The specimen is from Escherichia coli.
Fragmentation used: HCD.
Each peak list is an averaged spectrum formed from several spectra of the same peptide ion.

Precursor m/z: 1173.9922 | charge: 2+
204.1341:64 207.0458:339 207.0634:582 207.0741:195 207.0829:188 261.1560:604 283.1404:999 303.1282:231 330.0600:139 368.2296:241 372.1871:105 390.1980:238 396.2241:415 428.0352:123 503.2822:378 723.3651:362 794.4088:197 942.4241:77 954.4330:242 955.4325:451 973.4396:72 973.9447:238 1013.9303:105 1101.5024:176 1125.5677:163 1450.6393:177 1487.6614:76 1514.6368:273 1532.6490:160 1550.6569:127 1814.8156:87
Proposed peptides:
1. S(ph)AYPGQITSNM(ox)FC(cam)AGYLEGGK, probability 0.70
2. SAY(ph)PGQITSNM(ox)FC(cam)AGYLEGGK, probability 0.20
The peaks do not settle the modification site.
Fragment annotation, taking the likeliest candidate: 204.1341 -> y2; 261.1560 -> y3; 390.1980 -> y4; 503.2822 -> y5; 723.3651 -> y7; 794.4088 -> y8; 954.4330 -> y9; 1101.5024 -> y10; 1550.6569 -> y14; 973.4396 -> y18(2+); 372.1871 -> y4-18; 1532.6490 -> y14-18; 283.1404 -> PGQ internal; 303.1282 -> TSN internal; 396.2241 -> PGQI internal